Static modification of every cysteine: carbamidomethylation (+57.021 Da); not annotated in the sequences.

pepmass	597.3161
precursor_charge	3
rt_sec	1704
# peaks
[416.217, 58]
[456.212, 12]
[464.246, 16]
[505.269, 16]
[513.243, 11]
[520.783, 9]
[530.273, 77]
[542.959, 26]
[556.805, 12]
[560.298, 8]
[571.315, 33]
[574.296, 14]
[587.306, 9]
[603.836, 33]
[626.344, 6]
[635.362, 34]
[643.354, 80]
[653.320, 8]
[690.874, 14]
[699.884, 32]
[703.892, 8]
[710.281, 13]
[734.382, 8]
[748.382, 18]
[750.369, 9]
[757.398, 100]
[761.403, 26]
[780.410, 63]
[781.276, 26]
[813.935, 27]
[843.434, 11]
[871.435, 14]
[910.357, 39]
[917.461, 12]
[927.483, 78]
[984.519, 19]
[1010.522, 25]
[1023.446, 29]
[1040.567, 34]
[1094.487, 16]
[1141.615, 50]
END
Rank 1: YLDEKTIFHLNPSGR (almost certain)
PTMs: none | Calculated mass: 1788.9159 Da | Error: +5.9 ppm | Intensity explained: 68% | Cleavages seen: 10 of 14 | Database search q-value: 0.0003 | Neutral mass: 1788.926 Da
Peak annotations: 464.246 y8(2+), 505.269 y13(3+), 513.243 y5-17, 520.783 y9(2+), 530.273 y5, 542.959 y14(3+), 571.315 y10(2+), 574.296 b9(2+), 626.344 y11-18(2+), 635.362 y11(2+), 643.354 y6, 690.874 y12-18(2+), 699.884 y12(2+), 748.382 y13-18(2+), 750.369 b6, 757.398 y13(2+), 780.410 y7, 813.935 y14(2+), 927.483 y8, 1010.522 b8, 1040.567 y9, 1141.615 y10

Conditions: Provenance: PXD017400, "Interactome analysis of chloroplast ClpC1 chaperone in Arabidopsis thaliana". This one is from Arabidopsis thaliana. Sample conditions: material: rosette leaf, StrepTactin affinity eluate. enzyme=trypsin. Acquisition was done on Q Exactive.